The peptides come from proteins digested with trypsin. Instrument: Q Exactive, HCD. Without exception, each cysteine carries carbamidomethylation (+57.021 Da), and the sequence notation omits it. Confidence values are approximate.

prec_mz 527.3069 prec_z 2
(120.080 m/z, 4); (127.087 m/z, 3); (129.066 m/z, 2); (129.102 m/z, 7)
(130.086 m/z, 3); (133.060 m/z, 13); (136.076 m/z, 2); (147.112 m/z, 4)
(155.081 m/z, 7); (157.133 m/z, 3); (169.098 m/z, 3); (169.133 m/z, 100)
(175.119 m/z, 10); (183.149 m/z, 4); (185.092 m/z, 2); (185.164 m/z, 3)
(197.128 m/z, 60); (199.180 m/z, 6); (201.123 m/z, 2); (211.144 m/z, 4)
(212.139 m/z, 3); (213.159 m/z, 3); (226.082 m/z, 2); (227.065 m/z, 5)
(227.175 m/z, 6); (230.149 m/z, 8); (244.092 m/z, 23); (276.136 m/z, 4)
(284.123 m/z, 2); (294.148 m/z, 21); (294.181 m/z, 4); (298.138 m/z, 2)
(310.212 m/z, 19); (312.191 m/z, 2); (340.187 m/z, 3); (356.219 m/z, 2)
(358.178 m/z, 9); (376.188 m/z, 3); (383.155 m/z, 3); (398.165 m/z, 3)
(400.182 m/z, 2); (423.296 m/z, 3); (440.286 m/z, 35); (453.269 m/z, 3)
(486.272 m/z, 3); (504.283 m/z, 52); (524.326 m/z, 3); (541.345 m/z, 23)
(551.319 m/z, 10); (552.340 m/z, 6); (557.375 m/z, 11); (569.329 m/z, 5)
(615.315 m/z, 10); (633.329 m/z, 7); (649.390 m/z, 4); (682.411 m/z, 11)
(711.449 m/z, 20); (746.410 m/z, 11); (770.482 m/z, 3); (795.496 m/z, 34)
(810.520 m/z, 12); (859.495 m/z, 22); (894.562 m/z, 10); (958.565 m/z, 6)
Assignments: 175.119 (y1); 226.082 (b2-H2O); 227.065 (b2-NH3); 244.092 (b2); 383.155 (b4-NH3); 400.182 (b4); 541.345 (y5); 711.449 (y7); 810.520 (y8)
Leading candidate: DQVGIPAVVR 0.98
Calculated monoisotopic mass: 1052.5978 Da
Intensity explained: 15%
Cleavages seen: 5 of 9
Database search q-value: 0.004
Neutral mass: 1052.599 Da
Order not shown by the fragments: D1-Q2, P6-V9